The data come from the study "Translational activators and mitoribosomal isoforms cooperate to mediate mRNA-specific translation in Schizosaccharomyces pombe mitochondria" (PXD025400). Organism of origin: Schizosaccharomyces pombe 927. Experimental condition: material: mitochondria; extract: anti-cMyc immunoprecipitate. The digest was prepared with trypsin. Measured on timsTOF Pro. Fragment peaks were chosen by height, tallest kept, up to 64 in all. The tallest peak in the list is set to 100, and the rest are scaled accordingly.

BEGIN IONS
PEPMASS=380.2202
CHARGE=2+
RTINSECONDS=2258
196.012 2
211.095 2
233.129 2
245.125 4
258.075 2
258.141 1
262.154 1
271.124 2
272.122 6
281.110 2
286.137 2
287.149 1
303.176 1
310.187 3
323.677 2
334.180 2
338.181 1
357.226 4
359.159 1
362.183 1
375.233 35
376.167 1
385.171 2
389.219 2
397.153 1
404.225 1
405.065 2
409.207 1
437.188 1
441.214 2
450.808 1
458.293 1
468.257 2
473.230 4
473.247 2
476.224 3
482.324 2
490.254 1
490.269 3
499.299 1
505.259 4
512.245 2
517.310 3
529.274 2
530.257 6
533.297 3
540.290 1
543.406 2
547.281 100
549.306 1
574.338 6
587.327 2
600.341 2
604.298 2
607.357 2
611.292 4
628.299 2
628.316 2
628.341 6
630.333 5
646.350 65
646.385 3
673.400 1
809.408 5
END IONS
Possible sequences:
- IVGDLSR (confidence 99%)
Modified residues: none
Theoretical neutral mass: 758.4287 Da
Error: -3.7 ppm
Explained intensity: 69%
Bond coverage: 5 of 6
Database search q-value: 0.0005
Interpreted peaks: y2 (262.154), y3 (375.233), y4 (490.269), y5 (547.281), y6 (646.350), y6++ (323.677), y2-NH3 (245.125), y3-H2O (357.226), y4-NH3 (473.230), y5-H2O (529.274), y5-NH3 (530.257), y6-H2O (628.341), int(VGD) (272.122), int(GDL) (286.137)